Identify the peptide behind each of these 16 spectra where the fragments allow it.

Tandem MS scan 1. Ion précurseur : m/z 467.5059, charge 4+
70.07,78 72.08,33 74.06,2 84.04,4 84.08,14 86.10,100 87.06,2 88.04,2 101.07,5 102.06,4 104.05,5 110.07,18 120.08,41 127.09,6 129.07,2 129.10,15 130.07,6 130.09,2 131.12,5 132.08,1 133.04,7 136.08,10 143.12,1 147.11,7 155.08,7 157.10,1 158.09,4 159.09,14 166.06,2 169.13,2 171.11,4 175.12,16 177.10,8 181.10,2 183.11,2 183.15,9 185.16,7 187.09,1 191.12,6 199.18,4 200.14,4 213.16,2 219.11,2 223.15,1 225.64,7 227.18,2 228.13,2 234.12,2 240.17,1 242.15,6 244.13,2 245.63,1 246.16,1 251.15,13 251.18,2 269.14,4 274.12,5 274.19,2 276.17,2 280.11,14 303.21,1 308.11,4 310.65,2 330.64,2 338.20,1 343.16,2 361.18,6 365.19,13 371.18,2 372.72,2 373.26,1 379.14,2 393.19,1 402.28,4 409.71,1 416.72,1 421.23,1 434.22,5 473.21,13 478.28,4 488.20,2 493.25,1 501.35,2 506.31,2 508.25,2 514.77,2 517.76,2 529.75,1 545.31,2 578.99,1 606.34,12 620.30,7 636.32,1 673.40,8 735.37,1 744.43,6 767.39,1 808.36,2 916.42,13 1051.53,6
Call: LHNIAGPLC[Carbamidomethyl]FAGDVVRK (very strong, 99%)
Error: +0.6 ppm
Share of listed intensity explained: 69%
Cleavages seen: 11 of 16
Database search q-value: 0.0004
What each peak is:
- y1, 147.11
- y1++, 74.06
- y2, 303.21
- y3, 402.28
- y4, 501.35
- y4++, 251.18
- y6, 673.40
- y7, 744.43
- y7++, 372.72
- y9, 1051.53
- y11+++, 421.23
- b2, 251.15
- b3, 365.19
- b4, 478.28
- b6, 606.34
- y1-H2O, 129.10
- y1-NH3, 130.09
- y9-NH3++, 517.76
- a2, 223.15
- internal-AG-CO, 101.07
- internal-GP-CO, 127.09
- internal-AG, 129.07
- internal-GP, 155.08
- internal-FA-CO, 191.12
- internal-NI-CO, 200.14
- internal-FA, 219.11
- internal-NI, 228.13
- internal-IAG, 242.15
- internal-LC[Carbamidomethyl], 274.12
- internal-C[Carbamidomethyl]F-CO, 280.11
- internal-C[Carbamidomethyl]F, 308.11
- internal-AGDV, 343.16
- internal-PLC[Carbamidomethyl], 371.18
- internal-C[Carbamidomethyl]FA, 379.14
- Imm-P, 70.07
- Imm-V, 72.08
- Imm-K-NH3, 84.08
- Imm-L/I, 86.10
- Imm-N, 87.06
- Imm-D, 88.04
- Imm-H, 110.07
- Imm-F, 120.08
- Imm-C(cam), 133.04

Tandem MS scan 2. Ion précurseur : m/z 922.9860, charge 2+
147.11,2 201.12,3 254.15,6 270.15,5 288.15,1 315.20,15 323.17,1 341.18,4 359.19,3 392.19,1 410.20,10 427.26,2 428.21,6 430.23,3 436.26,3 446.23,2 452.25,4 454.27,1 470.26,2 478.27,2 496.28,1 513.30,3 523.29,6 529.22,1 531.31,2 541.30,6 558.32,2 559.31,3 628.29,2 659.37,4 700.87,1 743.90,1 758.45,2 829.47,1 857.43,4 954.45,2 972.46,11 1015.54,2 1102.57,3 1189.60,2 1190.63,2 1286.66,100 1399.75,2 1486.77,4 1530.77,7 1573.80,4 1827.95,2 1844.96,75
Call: ASLSSLPSSGEAVTKDPAK (very strong, 99%)
Error: +2.6 ppm
Share of listed intensity explained: 82%
Cleavages seen: 14 of 18
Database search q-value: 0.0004
What each peak is:
- y1, 147.11
- y3, 315.20
- y4, 430.23
- y5, 558.32
- y6, 659.37
- y7, 758.45
- y8, 829.47
- y10, 1015.54
- y11, 1102.57
- y12, 1189.60
- y13, 1286.66
- y14, 1399.75
- y15, 1486.77
- y15++, 743.90
- y16, 1573.80
- b4, 359.19
- b5, 446.23
- b6, 559.31
- b16, 1530.77
- y2-NH3, 201.12
- b3-H2O, 254.15
- b4-H2O, 341.18
- b5-H2O, 428.21
- b6-H2O, 541.30
- a6, 531.31
- precursor, 1844.96
- internal-SLS-H2O, 270.15
- internal-SLS, 288.15
- internal-PSSGEA, 529.22

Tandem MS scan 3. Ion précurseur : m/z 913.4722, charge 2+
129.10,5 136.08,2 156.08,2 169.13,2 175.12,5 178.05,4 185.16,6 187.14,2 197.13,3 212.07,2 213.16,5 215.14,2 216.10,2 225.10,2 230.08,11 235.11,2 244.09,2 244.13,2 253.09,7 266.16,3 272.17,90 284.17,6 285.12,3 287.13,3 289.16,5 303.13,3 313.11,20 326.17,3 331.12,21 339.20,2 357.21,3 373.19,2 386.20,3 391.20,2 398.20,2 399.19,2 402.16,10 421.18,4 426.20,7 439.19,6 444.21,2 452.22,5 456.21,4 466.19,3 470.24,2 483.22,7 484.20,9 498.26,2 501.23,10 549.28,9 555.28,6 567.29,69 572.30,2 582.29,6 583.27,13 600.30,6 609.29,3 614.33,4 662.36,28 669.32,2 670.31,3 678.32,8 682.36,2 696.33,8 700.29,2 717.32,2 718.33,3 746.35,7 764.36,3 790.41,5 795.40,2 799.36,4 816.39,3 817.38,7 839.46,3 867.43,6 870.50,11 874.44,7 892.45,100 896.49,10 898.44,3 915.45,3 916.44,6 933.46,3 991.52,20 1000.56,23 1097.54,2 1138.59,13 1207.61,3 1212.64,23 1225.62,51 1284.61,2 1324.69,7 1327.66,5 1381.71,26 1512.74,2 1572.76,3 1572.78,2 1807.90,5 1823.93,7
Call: IVTGQDPDPLQPIYGGR (strong, 90%)
Error: -3.9 ppm
Share of listed intensity explained: 13%
Cleavages seen: 10 of 16
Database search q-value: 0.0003
What each peak is:
- y1, 175.12
- y3, 289.16
- y4, 452.22
- y6, 662.36
- y7, 790.41
- y9, 1000.56
- y11, 1212.64
- y12, 1327.66
- y14, 1512.74
- b2, 213.16
- a2, 185.16
- Imm-Y, 136.08

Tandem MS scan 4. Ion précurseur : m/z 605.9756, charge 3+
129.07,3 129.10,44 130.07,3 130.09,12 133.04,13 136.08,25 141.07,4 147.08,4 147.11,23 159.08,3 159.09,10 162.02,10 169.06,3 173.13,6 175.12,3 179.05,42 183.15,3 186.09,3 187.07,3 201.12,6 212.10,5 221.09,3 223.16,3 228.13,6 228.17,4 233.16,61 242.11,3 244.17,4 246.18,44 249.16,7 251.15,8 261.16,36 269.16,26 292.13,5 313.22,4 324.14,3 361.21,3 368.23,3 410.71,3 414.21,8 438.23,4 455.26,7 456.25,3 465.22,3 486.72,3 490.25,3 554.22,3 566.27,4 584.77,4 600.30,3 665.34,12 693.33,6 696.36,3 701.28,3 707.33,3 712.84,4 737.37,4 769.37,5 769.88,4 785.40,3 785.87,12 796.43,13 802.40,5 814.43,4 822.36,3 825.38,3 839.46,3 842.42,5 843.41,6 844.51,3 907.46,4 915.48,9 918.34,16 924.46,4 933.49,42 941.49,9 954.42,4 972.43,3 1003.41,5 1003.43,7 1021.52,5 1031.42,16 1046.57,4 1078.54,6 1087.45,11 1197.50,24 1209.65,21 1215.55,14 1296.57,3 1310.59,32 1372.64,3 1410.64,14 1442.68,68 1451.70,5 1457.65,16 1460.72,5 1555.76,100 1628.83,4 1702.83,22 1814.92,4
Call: LFIGGLKDEHSEEDVK (very strong, 99%)
Error: -0.0 ppm
Share of listed intensity explained: 46%
Cleavages seen: 11 of 15
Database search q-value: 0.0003
What each peak is:
- y1, 147.11
- y2, 246.18
- y3, 361.21
- y4, 490.25
- y8, 972.43
- y8++, 486.72
- y9, 1087.45
- y10, 1215.55
- y12++, 693.33
- y13, 1442.68
- y14, 1555.76
- y15, 1702.83
- b2, 261.16
- b14++, 785.87
- y1-H2O, 129.10
- y1-NH3, 130.09
- y2-H2O, 228.17
- y7-H2O, 825.38
- y8-H2O, 954.42
- y13-H2O++, 712.84
- y15-NH3++, 843.41
- a2, 233.16
- precursor-NH3+++, 600.30
- internal-IGG, 228.13

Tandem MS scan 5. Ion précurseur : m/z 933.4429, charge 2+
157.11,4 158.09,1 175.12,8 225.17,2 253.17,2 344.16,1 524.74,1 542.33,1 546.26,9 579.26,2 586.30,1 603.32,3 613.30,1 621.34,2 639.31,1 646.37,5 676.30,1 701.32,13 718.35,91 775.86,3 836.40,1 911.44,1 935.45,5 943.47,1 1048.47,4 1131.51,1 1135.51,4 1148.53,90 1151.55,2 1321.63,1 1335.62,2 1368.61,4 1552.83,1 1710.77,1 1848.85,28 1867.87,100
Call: RLFGEDPQFTEGQGER (strong, 90%)
Error: +0.5 ppm
Share of listed intensity explained: 56%
Cleavages seen: 5 of 15
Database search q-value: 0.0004
What each peak is:
- y1, 175.12
- y5, 546.26
- y10, 1148.53
- b5, 603.32
- b6, 718.35
- b8, 943.47
- y1-H2O, 157.11
- y1-NH3, 158.09
- y3-NH3, 344.16
- y10-NH3, 1131.51
- b2-NH3, 253.17
- b5-NH3, 586.30
- b6-NH3, 701.32

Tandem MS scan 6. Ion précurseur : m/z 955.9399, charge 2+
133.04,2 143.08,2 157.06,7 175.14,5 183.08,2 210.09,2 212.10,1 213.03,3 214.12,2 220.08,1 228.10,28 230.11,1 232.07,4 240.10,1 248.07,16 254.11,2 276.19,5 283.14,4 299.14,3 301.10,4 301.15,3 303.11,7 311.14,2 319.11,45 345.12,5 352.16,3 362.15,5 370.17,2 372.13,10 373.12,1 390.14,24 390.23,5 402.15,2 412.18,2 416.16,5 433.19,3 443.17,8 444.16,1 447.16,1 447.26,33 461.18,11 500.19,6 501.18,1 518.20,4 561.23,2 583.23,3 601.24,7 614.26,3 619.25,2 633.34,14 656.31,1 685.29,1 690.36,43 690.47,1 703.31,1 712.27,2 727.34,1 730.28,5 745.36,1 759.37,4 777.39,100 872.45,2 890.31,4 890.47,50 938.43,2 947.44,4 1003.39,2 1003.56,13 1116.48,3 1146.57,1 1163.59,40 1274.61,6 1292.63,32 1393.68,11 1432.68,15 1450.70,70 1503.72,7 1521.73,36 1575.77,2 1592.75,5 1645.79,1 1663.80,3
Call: M[Oxidation]QNAEGENVDMYIPRK (weak, 60%)
What each peak is:
- y12, 1450.70
- y13, 1521.73
- b3, 390.14
- b4, 461.18
- y12-H2O, 1432.68
- y13-H2O, 1503.72
- b2-CH4SO, 212.10
- b3-H2O, 372.13
- b3-NH3, 373.12
- b4-H2O, 443.17
- a3, 362.15
- a4, 433.19

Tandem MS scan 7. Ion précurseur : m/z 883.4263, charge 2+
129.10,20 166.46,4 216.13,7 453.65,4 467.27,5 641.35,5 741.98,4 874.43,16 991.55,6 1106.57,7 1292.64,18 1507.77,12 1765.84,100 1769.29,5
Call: EESKGEDMAKLEMIR (strong, 90%)
Error: -0.3 ppm
Share of listed intensity explained: 75%
Cleavages seen: 4 of 14
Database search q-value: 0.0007
What each peak is:
- y8, 991.55
- y9, 1106.57
- y11, 1292.64
- y13, 1507.77
- precursor-H2O++, 874.43
- precursor, 1765.84

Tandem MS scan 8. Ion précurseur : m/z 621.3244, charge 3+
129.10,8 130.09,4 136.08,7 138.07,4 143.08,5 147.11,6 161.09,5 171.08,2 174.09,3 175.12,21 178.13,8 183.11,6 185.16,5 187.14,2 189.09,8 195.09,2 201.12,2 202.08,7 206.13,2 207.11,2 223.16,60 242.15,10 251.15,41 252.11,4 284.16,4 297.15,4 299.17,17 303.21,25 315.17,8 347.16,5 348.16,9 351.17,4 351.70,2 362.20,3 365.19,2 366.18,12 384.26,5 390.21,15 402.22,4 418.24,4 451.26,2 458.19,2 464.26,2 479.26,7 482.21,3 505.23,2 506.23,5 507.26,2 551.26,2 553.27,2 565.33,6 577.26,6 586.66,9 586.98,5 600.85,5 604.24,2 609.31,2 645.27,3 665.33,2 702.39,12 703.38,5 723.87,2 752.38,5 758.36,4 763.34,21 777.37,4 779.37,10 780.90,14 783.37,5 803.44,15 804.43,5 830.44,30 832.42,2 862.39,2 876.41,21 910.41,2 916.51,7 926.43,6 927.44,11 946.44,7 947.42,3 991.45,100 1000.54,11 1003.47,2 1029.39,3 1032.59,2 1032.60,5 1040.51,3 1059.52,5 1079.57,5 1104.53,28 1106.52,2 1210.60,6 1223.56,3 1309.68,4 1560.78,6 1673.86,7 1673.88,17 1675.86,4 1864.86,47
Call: STIGGHVMYLTGQVDKR (very strong, 99%)
Error: -0.1 ppm
Share of listed intensity explained: 24%
Cleavages seen: 14 of 16
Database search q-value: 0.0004
What each peak is:
- y1, 175.12
- y2, 303.21
- y3, 418.24
- y6, 702.39
- y6++, 351.70
- y7, 803.44
- y7++, 402.22
- y8, 916.51
- y9, 1079.57
- y10, 1210.60
- y11, 1309.68
- y12++, 723.87
- y13++, 752.38
- y14, 1560.78
- y14++, 780.90
- y15, 1673.88
- b2, 189.09
- b6, 553.27
- b8, 783.37
- b9, 946.44
- b10, 1059.52
- b12++, 609.31
- b2-H2O, 171.08
- b3-H2O, 284.16
- a2, 161.09
- internal-GGH, 252.11
- internal-GGHV, 351.17
- internal-IGGH, 365.19
- internal-VMYL, 507.26
- Imm-Y, 136.08

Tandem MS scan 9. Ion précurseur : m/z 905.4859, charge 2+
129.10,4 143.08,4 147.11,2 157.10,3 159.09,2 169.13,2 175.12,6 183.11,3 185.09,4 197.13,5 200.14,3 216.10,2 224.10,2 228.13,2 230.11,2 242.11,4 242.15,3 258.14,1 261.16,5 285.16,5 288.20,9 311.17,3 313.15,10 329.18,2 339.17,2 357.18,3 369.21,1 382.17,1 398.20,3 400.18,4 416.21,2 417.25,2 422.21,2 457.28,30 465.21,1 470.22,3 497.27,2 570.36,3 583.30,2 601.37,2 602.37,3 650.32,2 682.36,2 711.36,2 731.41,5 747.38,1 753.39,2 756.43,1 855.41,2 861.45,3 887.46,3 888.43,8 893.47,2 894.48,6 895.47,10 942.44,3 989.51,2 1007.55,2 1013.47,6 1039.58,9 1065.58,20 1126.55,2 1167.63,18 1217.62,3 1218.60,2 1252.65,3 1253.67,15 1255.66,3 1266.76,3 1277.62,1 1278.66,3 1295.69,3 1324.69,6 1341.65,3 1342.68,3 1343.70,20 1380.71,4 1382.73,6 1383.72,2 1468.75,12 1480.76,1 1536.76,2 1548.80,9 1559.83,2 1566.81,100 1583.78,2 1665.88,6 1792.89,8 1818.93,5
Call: VTQSVQGAPWWIPVNK (very strong, 99%)
Error: -0.1 ppm
Share of listed intensity explained: 20%
Cleavages seen: 10 of 15
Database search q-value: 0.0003
What each peak is:
- y1, 147.11
- y2, 261.16
- y4, 457.28
- y5, 570.36
- y6, 756.43
- y8, 1039.58
- y10, 1167.63
- y11, 1295.69
- b3, 329.18
- b4, 416.21
- y1-H2O, 129.10
- y11-NH3, 1278.66
- b2-H2O, 183.11
- b3-H2O, 311.17
- b4-H2O, 398.20
- b5-H2O, 497.27
- b7-H2O, 682.36
- b8-H2O, 753.39
- Imm-W, 159.09

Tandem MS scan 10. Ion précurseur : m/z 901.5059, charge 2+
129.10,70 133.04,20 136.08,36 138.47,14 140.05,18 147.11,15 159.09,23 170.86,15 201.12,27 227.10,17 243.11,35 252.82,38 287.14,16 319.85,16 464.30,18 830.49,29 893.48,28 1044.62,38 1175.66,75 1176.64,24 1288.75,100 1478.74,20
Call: TANQVLMTLWALTALR (strong, 90%)
Error: +2.9 ppm
Share of listed intensity explained: 46%
Cleavages seen: 5 of 15
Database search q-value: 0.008
What each peak is:
- y7, 830.49
- y9, 1044.62
- y10, 1175.66
- y11, 1288.75
- b3, 287.14
- internal-NQ, 243.11
- Imm-W, 159.09

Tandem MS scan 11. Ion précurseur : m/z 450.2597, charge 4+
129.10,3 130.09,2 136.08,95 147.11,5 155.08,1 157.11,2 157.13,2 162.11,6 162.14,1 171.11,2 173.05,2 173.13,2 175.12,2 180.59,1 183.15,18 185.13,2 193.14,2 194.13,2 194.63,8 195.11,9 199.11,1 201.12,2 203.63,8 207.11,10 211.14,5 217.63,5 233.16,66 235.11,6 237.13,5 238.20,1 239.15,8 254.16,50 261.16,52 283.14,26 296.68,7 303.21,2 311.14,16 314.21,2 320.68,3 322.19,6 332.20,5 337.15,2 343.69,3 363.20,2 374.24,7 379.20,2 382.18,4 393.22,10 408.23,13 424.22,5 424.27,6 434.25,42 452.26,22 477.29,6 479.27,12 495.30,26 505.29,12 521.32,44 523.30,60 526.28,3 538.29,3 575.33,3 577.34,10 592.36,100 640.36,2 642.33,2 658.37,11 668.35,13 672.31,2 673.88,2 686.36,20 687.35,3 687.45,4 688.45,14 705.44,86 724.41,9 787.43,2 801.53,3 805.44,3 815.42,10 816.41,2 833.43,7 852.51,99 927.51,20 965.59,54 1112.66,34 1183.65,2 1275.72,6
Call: RPPTAYFLFLAAFRK (very strong, 99%)
Error: +0.4 ppm
Share of listed intensity explained: 80%
Cleavages seen: 12 of 14
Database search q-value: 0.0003
What each peak is:
- y1, 147.11
- y2, 303.21
- y4, 521.32
- y4++, 261.16
- y5, 592.36
- y5++, 296.68
- y6, 705.44
- y7, 852.51
- y8, 965.59
- y9, 1112.66
- y10, 1275.72
- y11++, 673.88
- y12++, 724.41
- b2, 254.16
- b4, 452.26
- b5, 523.30
- b6, 686.36
- b6++, 343.69
- b7, 833.43
- y1-H2O, 129.10
- y1-NH3, 130.09
- y5-NH3, 575.33
- b2-NH3, 237.13
- b4-H2O, 434.25
- b4-H2O++, 217.63
- b5-H2O, 505.29
- b6-H2O, 668.35
- b7-H2O, 815.42
- b9-H2O++, 538.29
- a4, 424.27
- a5, 495.30
- a6, 658.37
- internal-LA-CO, 157.13
- internal-PT-CO, 171.11
- internal-LA, 185.13
- internal-PP, 195.11
- internal-PT, 199.11
- internal-AY-CO, 207.11
- internal-AY, 235.11
- internal-YF-CO, 283.14
- internal-YF, 311.14
- internal-FLA, 332.20
- internal-LFL, 374.24
- internal-AYF, 382.18
- internal-FLF, 408.23
- Imm-Y, 136.08

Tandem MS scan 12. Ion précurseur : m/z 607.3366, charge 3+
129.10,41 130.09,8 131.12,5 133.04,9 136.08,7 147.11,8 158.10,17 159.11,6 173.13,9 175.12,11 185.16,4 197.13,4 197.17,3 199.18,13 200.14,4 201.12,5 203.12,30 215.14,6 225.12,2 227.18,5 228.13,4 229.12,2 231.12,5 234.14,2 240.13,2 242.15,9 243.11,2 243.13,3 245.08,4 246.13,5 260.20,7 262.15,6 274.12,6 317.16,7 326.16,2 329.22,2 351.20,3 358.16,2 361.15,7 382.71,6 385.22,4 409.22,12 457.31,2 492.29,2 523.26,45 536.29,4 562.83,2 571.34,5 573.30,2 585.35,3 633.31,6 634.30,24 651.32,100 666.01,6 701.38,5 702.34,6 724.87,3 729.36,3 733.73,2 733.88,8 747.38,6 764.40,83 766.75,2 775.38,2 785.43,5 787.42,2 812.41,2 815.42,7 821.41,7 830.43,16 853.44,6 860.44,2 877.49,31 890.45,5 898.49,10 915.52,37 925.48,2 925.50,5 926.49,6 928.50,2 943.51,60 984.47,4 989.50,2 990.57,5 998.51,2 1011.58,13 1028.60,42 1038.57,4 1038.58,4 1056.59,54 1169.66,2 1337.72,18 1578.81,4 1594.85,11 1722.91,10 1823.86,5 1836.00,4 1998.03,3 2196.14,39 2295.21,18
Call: KLSKEDELLLQNFSR (very strong, 99%)
Error: +2.2 ppm
Share of listed intensity explained: 60%
Cleavages seen: 12 of 14
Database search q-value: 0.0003
What each peak is:
- y1, 175.12
- y2, 262.15
- y3, 409.22
- y4, 523.26
- y5, 651.32
- y5++, 326.16
- y6, 764.40
- y6++, 382.71
- y7, 877.49
- y8, 990.57
- y13, 1578.81
- b3, 329.22
- b4, 457.31
- b6, 701.38
- b6++, 351.20
- b7, 830.43
- b8, 943.51
- b9, 1056.59
- b10++, 585.35
- y5-H2O, 633.31
- y5-NH3, 634.30
- y5-H2O++, 317.16
- y6-NH3, 747.38
- b7-H2O, 812.41
- b8-H2O, 925.50
- b9-H2O, 1038.58
- a8, 915.52
- a9, 1028.60
- internal-LS-CO, 173.13
- internal-LL-CO, 199.18
- internal-LS, 201.12
- internal-EL-CO, 215.14
- internal-EL-H2O, 225.12
- internal-LL, 227.18
- internal-LQ, 242.15
- internal-QN, 243.11
- internal-EL, 243.13
- internal-ED, 245.08
- internal-DEL, 358.16

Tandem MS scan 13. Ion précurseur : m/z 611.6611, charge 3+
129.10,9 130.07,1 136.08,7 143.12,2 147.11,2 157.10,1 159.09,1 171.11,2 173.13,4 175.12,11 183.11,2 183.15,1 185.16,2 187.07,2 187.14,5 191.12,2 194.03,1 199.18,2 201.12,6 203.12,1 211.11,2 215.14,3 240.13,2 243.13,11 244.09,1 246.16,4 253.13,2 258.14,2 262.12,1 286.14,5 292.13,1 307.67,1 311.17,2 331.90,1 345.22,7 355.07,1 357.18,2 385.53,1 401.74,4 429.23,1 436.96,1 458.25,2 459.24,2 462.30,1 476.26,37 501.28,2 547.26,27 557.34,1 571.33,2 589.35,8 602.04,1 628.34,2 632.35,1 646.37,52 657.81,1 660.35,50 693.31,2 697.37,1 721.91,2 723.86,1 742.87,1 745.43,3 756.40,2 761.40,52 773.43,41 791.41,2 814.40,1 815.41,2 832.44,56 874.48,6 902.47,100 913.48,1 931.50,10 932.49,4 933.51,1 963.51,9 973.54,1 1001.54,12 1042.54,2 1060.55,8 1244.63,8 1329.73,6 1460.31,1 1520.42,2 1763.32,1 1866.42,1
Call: RFNEILEVADGIMVAR (very strong, 99%)
Error: +0.0 ppm
Share of listed intensity explained: 81%
Cleavages seen: 12 of 15
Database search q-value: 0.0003
What each peak is:
- y1, 175.12
- y2, 246.16
- y3, 345.22
- y4, 476.26
- y5, 589.35
- y6, 646.37
- y7, 761.40
- y8, 832.44
- y9, 931.50
- y10, 1060.55
- b4, 547.26
- b5, 660.35
- b6, 773.43
- b7, 902.47
- b8, 1001.54
- b8++, 501.28
- b11, 1244.63
- y4-NH3, 459.24
- y8-NH3, 815.41
- y10-H2O, 1042.54
- a5, 632.35
- a6, 745.43
- a7, 874.48
- internal-VA-CO, 143.12
- internal-VA, 171.11
- internal-AD, 187.07
- internal-EI-CO, 215.14
- internal-EI, 243.13
- internal-NE, 244.09
- internal-FN, 262.12
- internal-VAD, 286.14
- internal-NEI, 357.18

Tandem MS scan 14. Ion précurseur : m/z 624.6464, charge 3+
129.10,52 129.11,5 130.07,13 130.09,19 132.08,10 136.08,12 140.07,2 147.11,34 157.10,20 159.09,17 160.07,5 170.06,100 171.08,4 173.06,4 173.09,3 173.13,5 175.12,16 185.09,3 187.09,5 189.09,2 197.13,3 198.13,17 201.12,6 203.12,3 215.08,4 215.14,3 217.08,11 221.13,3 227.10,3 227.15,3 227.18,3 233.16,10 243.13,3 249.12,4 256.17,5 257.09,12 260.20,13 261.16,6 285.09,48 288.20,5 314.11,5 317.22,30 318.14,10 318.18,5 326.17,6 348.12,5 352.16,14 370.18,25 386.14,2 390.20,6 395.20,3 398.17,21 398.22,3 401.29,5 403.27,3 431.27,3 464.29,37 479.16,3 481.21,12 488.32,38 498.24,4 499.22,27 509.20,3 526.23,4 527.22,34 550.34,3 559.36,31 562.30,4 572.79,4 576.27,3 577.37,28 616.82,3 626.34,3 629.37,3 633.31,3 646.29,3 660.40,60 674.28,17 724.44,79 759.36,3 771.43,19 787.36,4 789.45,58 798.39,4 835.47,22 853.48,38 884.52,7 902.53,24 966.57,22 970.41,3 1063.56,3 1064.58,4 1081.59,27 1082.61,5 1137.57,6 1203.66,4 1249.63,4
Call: GVSTFMSEMLETASILR (very strong, 99%)
Error: +0.3 ppm
Share of listed intensity explained: 27%
Cleavages seen: 10 of 16
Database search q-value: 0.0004
What each peak is:
- y1, 175.12
- y2, 288.20
- y3, 401.29
- y4, 488.32
- y5, 559.36
- y6, 660.40
- y7, 789.45
- y8, 902.53
- y11, 1249.63
- b2, 157.10
- b9, 970.41
- y7-H2O, 771.43
- y8-H2O, 884.52
- a2, 129.10
- internal-MSE, 348.12
- internal-MSEM, 479.16

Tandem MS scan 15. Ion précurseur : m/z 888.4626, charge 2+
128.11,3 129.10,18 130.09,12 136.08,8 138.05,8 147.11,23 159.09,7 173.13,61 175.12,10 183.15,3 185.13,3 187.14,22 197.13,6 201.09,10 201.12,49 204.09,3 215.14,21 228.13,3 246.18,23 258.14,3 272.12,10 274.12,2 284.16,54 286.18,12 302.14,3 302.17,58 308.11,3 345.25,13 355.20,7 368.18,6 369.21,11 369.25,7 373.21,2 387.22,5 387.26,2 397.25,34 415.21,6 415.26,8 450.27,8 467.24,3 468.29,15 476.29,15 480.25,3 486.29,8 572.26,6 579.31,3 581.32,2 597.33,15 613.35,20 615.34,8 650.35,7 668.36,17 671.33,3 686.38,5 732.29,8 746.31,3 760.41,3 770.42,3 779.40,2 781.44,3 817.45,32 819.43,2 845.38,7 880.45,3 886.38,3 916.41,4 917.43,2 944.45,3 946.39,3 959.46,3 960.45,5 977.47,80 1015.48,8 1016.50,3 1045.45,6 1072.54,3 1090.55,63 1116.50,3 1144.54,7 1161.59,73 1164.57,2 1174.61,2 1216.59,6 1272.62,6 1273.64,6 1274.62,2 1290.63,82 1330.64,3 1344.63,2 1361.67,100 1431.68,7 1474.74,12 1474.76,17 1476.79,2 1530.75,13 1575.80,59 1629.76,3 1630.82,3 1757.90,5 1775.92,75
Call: TVTLAEALC[Carbamidomethyl]GFHMVVK (very strong, 99%)
Error: -0.2 ppm
Share of listed intensity explained: 81%
Cleavages seen: 14 of 15
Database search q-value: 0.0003
What each peak is:
- y1, 147.11
- y2, 246.18
- y3, 345.25
- y4, 476.29
- y5, 613.35
- y6, 760.41
- y7, 817.45
- y8, 977.47
- y9, 1090.55
- y10, 1161.59
- y11, 1290.63
- y12, 1361.67
- y13, 1474.76
- y14, 1575.80
- b2, 201.12
- b3, 302.17
- b4, 415.26
- b5, 486.29
- b6, 615.34
- b10, 1016.50
- b13, 1431.68
- b14, 1530.75
- y1-H2O, 129.10
- y1-NH3, 130.09
- y8-NH3, 960.45
- y11-H2O, 1272.62
- y14-H2O++, 779.40
- b3-H2O, 284.16
- b4-H2O, 397.25
- b6-H2O, 597.33
- b7-H2O, 668.36
- a2, 173.13
- precursor, 1775.92
- internal-LA, 185.13
- internal-TL-CO, 187.14
- internal-TL-H2O, 197.13
- internal-AE, 201.09
- internal-TL, 215.14
- internal-AEA, 272.12
- internal-LC[Carbamidomethyl], 274.12
- internal-TLA, 286.18
- internal-HMV, 368.18
- internal-HMVV, 467.24

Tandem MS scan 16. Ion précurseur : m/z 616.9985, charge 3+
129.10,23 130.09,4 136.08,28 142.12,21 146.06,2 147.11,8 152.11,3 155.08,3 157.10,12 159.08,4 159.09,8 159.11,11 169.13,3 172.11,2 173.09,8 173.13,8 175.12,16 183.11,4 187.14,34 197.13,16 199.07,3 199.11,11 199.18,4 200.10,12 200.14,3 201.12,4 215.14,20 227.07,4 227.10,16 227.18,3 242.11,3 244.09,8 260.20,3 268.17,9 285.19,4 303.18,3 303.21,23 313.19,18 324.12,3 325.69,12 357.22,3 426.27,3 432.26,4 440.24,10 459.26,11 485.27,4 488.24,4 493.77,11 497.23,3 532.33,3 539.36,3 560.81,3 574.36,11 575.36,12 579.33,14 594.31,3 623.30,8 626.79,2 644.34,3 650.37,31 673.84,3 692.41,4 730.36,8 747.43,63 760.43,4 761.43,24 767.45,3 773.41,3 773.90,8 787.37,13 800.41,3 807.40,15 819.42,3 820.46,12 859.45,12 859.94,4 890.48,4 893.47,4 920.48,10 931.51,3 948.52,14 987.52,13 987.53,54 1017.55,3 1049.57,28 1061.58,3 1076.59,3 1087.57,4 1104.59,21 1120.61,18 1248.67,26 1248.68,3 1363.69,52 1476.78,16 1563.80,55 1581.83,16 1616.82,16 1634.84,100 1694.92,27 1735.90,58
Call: ITASLDQATQQLFEKR (very strong, 99%)
Error: -0.2 ppm
Share of listed intensity explained: 49%
Cleavages seen: 15 of 15
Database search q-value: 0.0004
What each peak is:
- y1, 175.12
- y2, 303.21
- y3, 432.26
- y4, 579.33
- y5, 692.41
- y6, 820.46
- y7, 948.52
- y8, 1049.57
- y9, 1120.61
- y9++, 560.81
- y10, 1248.67
- y11, 1363.69
- y12, 1476.78
- y13, 1563.80
- y14, 1634.84
- y15, 1735.90
- b2, 215.14
- b8, 800.41
- y11-NH3++, 673.84
- y13-H2O++, 773.41
- y13-NH3++, 773.90
- y14-H2O, 1616.82
- y15-H2O++, 859.45
- y15-NH3++, 859.94
- b2-H2O, 197.13
- b3-H2O, 268.17
- a2, 187.14
- internal-TA-H2O, 155.08
- internal-AS, 159.08
- internal-QA-CO, 172.11
- internal-TA, 173.09
- internal-SL-CO, 173.13
- internal-SL-H2O, 183.11
- internal-QA, 200.10
- internal-SL, 201.12
- internal-DQ, 244.09

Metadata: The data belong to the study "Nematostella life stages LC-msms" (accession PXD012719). The sample is from Nematostella vectensis. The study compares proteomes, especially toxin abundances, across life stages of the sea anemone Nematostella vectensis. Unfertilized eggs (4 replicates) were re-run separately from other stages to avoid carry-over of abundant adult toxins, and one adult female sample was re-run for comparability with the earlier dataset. The protease used was trypsin. Note that the instrument was Q Exactive. The software merged each recognised isotope cluster into one peak at charge 1.